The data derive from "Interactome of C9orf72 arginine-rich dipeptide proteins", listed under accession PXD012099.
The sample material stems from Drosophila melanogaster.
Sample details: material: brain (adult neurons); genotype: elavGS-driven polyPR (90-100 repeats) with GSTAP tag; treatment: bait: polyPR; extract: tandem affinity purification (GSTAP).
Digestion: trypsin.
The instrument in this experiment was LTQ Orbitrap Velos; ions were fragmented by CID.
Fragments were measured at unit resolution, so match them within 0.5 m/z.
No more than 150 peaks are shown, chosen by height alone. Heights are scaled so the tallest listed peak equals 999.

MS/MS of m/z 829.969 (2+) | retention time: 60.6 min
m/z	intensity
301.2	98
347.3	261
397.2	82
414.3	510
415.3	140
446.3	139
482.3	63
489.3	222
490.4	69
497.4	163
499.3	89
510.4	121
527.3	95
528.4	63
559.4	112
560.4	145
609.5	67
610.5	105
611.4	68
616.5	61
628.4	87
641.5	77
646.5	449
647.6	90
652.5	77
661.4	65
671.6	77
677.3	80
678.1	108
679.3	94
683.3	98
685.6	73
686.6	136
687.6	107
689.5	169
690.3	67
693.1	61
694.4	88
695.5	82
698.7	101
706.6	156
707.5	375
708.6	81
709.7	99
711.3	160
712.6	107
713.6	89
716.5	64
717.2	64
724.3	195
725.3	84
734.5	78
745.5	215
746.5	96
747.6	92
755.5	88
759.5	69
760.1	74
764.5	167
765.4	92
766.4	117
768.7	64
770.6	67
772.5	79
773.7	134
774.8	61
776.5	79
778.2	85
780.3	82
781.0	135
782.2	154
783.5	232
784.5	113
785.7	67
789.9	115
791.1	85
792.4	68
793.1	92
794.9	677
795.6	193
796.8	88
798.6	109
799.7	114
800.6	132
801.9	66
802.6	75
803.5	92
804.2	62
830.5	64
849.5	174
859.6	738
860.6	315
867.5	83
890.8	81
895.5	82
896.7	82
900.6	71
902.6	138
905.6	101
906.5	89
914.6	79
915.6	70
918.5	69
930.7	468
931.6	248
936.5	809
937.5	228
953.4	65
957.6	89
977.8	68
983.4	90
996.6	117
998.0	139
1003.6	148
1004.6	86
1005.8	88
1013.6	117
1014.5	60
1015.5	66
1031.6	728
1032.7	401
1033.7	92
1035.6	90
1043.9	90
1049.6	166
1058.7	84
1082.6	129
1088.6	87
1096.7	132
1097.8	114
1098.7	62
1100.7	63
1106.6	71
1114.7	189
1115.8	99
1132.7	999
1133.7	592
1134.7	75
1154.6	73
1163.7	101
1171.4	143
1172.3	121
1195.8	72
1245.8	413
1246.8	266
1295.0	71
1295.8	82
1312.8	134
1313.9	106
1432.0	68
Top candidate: INE[Carbamidomethyl]LTTANVSLVSIK
Posterior probability: 60%
Other contenders: [Carbamidomethyl]-INELTTANVSLVSIK, 10%
Localization is not certain.
Fragment assignments under the best match: y3 (347.3); y4 (446.3); y5 (559.4); y6 (646.5); y7 (745.5); y8 (859.6); y9 (930.7); y10 (1031.6); y11 (1132.7); y12 (1245.8); y13 (1432.0); y13++ (716.5); y14++ (773.7); b3 (414.3); b4 (527.3); b5 (628.4); b8 (914.6); b9 (1013.6); b10 (1100.7); b12 (1312.8); y11-H2O (1114.7); y13-H2O++ (707.5); b3-NH3 (397.2); b4-NH3 (510.4); b7-NH3 (783.5); b10-H2O (1082.6); b11-H2O (1195.8); b12-NH3 (1295.8); a4 (499.3); a7 (772.5); b3 isotope (415.3); y6 isotope (647.6); y7 isotope (746.5); b7-NH3 isotope (784.5); y8 isotope (860.6); y9 isotope (931.6); b9 isotope (1014.5); y10 isotope (1032.7); y11-H2O isotope (1115.8); y11 isotope (1133.7); y12 isotope (1246.8); b12 isotope (1313.9)